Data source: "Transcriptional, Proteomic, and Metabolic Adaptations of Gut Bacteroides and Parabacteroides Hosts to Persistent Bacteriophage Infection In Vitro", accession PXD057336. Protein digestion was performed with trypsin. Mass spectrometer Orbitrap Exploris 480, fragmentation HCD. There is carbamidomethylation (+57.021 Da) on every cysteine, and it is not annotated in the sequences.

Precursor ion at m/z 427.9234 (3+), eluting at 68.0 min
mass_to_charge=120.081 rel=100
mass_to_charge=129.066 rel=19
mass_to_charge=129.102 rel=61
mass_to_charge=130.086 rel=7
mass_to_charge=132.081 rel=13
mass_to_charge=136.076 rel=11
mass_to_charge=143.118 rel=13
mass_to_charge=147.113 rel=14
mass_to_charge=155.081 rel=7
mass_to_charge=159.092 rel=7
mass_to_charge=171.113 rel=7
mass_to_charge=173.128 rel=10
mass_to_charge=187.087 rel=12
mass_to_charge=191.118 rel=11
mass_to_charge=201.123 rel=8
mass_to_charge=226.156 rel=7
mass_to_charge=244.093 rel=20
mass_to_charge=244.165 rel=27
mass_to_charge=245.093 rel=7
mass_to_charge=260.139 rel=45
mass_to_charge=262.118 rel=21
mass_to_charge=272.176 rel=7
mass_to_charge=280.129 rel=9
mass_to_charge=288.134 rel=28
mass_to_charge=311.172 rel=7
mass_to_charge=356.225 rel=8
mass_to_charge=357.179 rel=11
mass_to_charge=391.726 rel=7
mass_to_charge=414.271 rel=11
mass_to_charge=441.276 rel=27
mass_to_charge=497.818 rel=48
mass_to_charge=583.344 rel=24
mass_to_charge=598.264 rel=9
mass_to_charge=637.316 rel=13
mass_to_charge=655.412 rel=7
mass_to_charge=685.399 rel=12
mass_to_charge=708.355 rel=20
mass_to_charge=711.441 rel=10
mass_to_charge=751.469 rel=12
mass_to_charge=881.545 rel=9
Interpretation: TWIGIKPELPK
ID confidence: confident
Other possibilities: n/a
PTMs: none | Matched intensity: 46% | Measured neutral mass: 1280.748 Da | Order not shown by the fragments: T1-W2, G4-I5, P7-L9
Assigned peaks:
- y1-H2O, 129.102
- y1-NH3, 130.086
- y1, 147.113
- W immonium, 159.092
- y2-H2O, 226.156
- y2, 244.165
- a2, 260.139
- b2, 288.134
- y6²⁺, 356.225
- y8²⁺, 441.276
- y9²⁺, 497.818
- y5, 583.344
- y6, 711.441
- y8, 881.545